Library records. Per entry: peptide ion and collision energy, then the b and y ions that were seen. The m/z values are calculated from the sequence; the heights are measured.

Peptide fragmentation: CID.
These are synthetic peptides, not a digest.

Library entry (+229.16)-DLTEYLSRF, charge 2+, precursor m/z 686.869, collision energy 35
322.187  4% "y2"
345.197  62% "b1"
409.219  7% "y3"
458.281  26% "b2"
514.774  1% "y8^2"
522.303  9% "y4"
559.329  32% "b3"
604.330  100% "b8^2"
688.371  22% "b4"
814.409  17% "y6"
851.435  98% "b5"
915.457  39% "y7"
964.519  62% "b6"
1028.541  69% "y8"
1051.551  26% "b7"

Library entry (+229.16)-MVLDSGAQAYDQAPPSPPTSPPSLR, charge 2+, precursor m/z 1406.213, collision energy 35
460.279  3% "b2"
569.341  7% "y5"
573.363  4% "b3"
656.373  2% "y6"
688.390  24% "b4"
775.422  4% "b5"
832.444  4% "b6"
854.473  3% "y8"
903.481  7% "b7"
951.526  36% "y9"
1031.539  13% "b8"
1038.558  4% "y10"
1102.576  12% "b9"
1135.611  9% "y11"
1232.663  100% "y12"
1265.640  10% "b10"
1303.700  11% "y13"
1380.667  24% "b11"
1431.759  15% "y14"
1508.725  19% "b12"
1546.786  7% "y15"
1579.762  55% "b13"
1676.815  3% "b14"
1709.849  7% "y16"
1780.886  6% "y17"
1860.900  9% "b16"
1908.945  2% "y18"
1979.982  2% "y19"

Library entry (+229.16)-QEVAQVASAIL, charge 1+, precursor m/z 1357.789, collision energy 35
487.271  6% "b2"
586.340  8% "b3"
657.377  9% "b4"
785.435  25% "b5"
884.504  37% "b6"
955.541  34% "b7"
1042.573  22% "b8"
1113.610  33% "b9"
1226.694  100% "b10"

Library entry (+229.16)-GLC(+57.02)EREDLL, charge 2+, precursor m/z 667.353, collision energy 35
287.192  1% "b1"
400.276  2% "b2"
423.229  4% "b5^2"
487.750  3% "b6^2"
489.255  4% "y4"
545.263  100% "b7^2"
560.306  4% "b3"
601.805  18% "b8^2"
645.357  11% "y5"
689.349  8% "b4"
774.399  1% "y6"
845.450  6% "b5"
934.430  3% "y7"
1047.514  1% "y8"

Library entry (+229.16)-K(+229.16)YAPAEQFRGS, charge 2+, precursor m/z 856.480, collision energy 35
319.172  2% "y3"
397.693  2% "y7^2"
446.220  1% "y8^2"
466.241  5% "y4"
481.738  4% "y9^2"
495.313  6% "b5^2"
559.834  22% "b6^2"
563.270  1% "y10^2"
587.428  53% "b1"
594.299  36% "y5"
623.863  45% "b7^2"
697.398  19% "b8^2"
723.342  22% "y6"
750.491  37% "b2"
775.448  69% "b9^2"
794.379  26% "y7"
803.959  100% "b10^2"
821.529  68% "b3"
891.432  52% "y8"
918.581  3% "b4"
962.469  25% "y9"
989.618  14% "b5"
1118.661  54% "b6"
1125.532  54% "y10"
1246.720  14% "b7"
1393.788  3% "b8"

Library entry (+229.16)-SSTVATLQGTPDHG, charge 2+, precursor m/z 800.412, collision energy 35
425.178  47% "y4"
505.282  13% "b3"
526.226  7% "y5"
583.247  17% "y6"
598.799  3% "y12^2"
604.350  27% "b4"
675.387  33% "b5"
711.306  10% "y7"
762.896  70% "b13^2"
776.435  37% "b6"
824.390  10% "y8"
889.519  30% "b7"
925.437  13% "y9"
996.474  17% "y10"
1017.578  57% "b8"
1074.599  20% "b9"
1095.543  7% "y11"
1175.647  100% "b10"
1196.591  3% "y12"
1387.727  17% "b12"

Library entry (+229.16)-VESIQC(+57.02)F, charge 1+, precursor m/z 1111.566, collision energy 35
458.281  4% "b2"
545.313  6% "b3"
658.397  7% "b4"
786.456  10% "b5"
946.487  100% "b6"

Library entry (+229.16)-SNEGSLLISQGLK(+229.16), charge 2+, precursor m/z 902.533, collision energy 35
317.202  4% "b1"
376.276  32% "y1"
431.245  10% "b2"
489.360  8% "y2"
546.381  37% "y3"
560.288  32% "b3"
617.309  9% "b4"
674.440  17% "y4"
687.414  1% "y11^2"
704.341  26% "b5"
744.435  2% "y12^2"
761.472  100% "y5"
817.425  48% "b6"
874.556  49% "y6"
930.509  63% "b7"
987.640  34% "y7"
1043.593  64% "b8"
1100.724  15% "y8"
1130.625  14% "b9"
1187.756  10% "y9"
1244.778  40% "y10"
1258.684  14% "b10"
1315.706  13% "b11"
1373.820  7% "y11"
1428.790  23% "b12"
1487.863  8% "y12"

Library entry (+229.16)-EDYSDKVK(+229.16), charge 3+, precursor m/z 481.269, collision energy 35
238.176  2% "y2^2"
302.223  16% "y3^2"
359.213  5% "b1"
376.276  66% "y1"
403.253  4% "y5^2"
474.240  30% "b2"
475.344  100% "y2"
533.766  21% "b7^2"
542.298  2% "y7^2"
603.439  4% "y3"
637.303  6% "b3"
718.466  2% "y4"
724.335  12% "b4"
839.362  26% "b5"
967.457  5% "b6"
968.561  3% "y6"